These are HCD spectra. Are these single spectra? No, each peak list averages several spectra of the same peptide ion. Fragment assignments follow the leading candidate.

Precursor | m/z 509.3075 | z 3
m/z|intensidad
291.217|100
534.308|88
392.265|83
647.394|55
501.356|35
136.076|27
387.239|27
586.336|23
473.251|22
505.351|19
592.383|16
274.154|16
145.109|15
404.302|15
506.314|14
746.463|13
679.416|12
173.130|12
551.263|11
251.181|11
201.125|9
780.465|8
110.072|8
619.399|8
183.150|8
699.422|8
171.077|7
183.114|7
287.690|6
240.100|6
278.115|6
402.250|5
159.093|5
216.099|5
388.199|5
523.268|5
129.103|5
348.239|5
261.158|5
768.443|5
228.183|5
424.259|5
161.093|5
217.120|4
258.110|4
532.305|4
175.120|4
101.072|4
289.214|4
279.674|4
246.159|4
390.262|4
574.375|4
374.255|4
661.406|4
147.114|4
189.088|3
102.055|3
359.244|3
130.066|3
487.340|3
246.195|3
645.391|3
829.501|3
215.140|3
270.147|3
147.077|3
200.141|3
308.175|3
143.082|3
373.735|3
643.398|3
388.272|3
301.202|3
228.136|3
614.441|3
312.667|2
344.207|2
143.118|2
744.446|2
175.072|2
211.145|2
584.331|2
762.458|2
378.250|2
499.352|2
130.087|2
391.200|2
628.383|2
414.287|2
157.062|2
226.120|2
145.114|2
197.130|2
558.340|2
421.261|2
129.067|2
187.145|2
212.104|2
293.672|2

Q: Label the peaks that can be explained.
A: 291.22 (y1); 392.27 (y2); 505.35 (y3); 592.38 (y4); 679.42 (y5); 780.47 (y6); 274.15 (b1); 387.24 (b2); 534.31 (b3); 647.39 (b4); 746.46 (b5); 374.26 (y2-H2O); 487.34 (y3-H2O); 574.38 (y4-H2O); 287.69 (y4-H2O++); 661.41 (y5-H2O); 762.46 (y6-H2O); 829.50 (b6-H2O); 246.16 (a1); 359.24 (a2); 506.31 (a3); 619.40 (a4); 147.08 (int. SS-CO); 157.06 (int. SS-H2O); 161.09 (int. TS-CO); 171.08 (int. TS-H2O); 173.13 (int. VT-CO); 175.07 (int. SS); 183.11 (int. VT-H2O); 187.15 (int. LT-CO); 189.09 (int. TS); 197.13 (int. LT-H2O); 201.13 (int. VT); 215.14 (int. LT); 261.16 (int. IF); 102.06 (E immonium); 145.11 (cleaved tag)

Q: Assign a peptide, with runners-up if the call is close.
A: (+144.10)-EIFIVTSSLTK(+144.10) (prob. 0.99)